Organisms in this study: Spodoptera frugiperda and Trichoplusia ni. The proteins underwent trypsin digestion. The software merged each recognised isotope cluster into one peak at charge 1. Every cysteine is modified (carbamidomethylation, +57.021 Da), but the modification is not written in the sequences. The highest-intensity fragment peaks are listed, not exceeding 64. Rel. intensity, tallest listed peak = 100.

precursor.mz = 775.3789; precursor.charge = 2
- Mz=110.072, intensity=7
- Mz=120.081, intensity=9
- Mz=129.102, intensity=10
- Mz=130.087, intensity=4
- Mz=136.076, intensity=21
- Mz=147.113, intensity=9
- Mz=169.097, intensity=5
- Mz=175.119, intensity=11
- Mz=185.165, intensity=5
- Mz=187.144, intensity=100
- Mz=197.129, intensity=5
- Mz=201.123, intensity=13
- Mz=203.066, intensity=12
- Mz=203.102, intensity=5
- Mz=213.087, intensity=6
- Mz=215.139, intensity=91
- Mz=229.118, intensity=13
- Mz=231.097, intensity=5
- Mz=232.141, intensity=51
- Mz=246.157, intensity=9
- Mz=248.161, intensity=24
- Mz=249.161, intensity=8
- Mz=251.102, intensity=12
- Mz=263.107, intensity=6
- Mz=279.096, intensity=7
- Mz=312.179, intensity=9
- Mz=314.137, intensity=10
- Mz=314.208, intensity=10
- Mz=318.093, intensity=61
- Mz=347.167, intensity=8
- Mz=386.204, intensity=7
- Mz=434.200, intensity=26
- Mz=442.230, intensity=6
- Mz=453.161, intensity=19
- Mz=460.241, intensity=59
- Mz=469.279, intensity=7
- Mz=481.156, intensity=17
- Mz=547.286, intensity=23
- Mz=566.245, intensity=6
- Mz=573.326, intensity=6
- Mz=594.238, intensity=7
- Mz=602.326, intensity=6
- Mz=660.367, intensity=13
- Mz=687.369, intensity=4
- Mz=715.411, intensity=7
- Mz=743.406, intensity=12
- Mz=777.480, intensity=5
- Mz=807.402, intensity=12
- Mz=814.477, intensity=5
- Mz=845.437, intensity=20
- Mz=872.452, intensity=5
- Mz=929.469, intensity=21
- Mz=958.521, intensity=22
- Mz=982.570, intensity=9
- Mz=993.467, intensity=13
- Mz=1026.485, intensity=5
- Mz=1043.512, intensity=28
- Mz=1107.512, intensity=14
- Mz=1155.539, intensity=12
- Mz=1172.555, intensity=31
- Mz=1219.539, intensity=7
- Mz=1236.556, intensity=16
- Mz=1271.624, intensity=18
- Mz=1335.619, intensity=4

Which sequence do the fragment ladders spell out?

Converting the precursor at m/z 775.3789 (2+) to neutral mass gives 1548.743 Da.

From a start of water plus a proton (19.018), the y ions read from the C-terminal end:
y1 175.119: +156.101 = R
y2 232.141: +57.022 = G
y3 347.167: +115.026 = D
y4 434.200: +87.033 = S
y5 547.286: +113.086 = L/I
y6 660.367: +113.081 = L/I
y7 807.402: +147.035 = M(+15.99)
y 993.467: +186.065 = possibly W, or A + D, or E + G
y 1107.512: +114.045 = N
y 1236.556: +129.044 = E
y 1335.619: +99.063 = V
Intact peptide (MH+) less the final y ion: 214.13 = possibly L/I + T

From the N-terminus, the b series, with one proton (1.007) as its origin:
b2 215.139: +214.132 = possibly L/I + T
b3 314.208: +99.069 = V

The steps fix {214.132}VEN{186.065}M[+15.9949]LLSDGR, where a mass stands for residues that they leave open. Mass does not tell L from I, so L stands for either.

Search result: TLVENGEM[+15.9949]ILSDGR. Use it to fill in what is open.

214.132: TL, 214.132 by calculation
186.065: GE, 186.064 by calculation
The whole peptide comes to 1548.745 Da, against 1548.743 measured.

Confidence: 99%
Peaks accounted for:
ion	m/z
a2	187.144
b2	215.139
y2	232.141
y11-CH4SO	1172.555
y10-CH4SO	1043.512
y4	434.200
y5	547.286
y9-CH4SO	929.469
y12-CH4SO	1271.624
y11	1236.556
y10	1107.512
y9	993.467
y6	660.367
y7-CH4SO	743.406
y7	807.402
y1	175.119
b3	314.208
y3	347.167
y8-CH4SO	872.452
b2-H2O	197.129
y12	1335.619